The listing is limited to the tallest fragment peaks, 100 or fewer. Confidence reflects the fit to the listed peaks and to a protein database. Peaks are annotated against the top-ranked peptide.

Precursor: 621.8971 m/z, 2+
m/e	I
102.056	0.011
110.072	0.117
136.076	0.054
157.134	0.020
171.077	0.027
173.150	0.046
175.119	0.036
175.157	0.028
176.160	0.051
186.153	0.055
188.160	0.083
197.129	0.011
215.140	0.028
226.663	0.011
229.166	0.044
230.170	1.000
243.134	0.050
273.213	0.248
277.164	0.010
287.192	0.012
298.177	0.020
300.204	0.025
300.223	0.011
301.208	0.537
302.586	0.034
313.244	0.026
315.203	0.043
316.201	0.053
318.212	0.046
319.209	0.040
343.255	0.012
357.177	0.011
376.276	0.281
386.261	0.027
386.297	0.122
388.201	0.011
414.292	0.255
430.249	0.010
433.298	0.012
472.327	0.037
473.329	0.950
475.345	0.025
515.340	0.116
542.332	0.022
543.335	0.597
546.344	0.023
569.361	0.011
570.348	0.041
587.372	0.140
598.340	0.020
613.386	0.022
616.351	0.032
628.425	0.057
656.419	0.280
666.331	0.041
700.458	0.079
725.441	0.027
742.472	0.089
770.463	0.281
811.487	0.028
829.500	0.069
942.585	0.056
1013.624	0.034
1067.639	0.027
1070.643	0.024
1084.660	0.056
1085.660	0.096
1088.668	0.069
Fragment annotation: {"imm(E)": 102.056, "IE-CO internal": 215.140, "whole tag": 230.170, "IE internal": 243.134, "a1": 273.213, "b1": 301.208, "ELN internal": 357.177, "y1": 376.276, "a2": 386.297, "b2": 414.292, "y2": 473.329, "a3": 515.340, "b3": 543.335, "y3-H2O": 569.361, "y3-NH3": 570.348, "y3": 587.372, "precursor-NH3^2+": 613.386, "a4": 628.425, "b4": 656.419, "y4": 700.458, "a5": 742.472, "b5": 770.463, "y5-H2O": 811.487, "y5": 829.500, "y6": 942.585}
Proposed sequence: [TMT6plex]-AIELNPK[TMT6plex] (0.85); or [TMT6plex]-ALELNPK[TMT6plex] (0.15)
Modified residues: a TMT 6/10/11-plex tag on the N-terminus and a TMT 6/10/11-plex tag on K7 | Chemical formula: C51[13C]8H101N11[15N]2O15 | Precursor error: +3.8 ppm | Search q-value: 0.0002 | Measured neutral mass: 1241.780 Da | Residues whose order the peaks leave open: none

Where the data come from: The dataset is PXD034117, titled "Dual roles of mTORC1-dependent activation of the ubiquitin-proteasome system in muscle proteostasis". Source species: Mus musculus. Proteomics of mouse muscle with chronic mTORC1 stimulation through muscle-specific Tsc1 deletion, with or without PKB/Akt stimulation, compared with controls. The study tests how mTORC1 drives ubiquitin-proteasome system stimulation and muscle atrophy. The sample: material: skeletal muscle. The digesting enzyme was trypsin. The instrument was Q Exactive HF.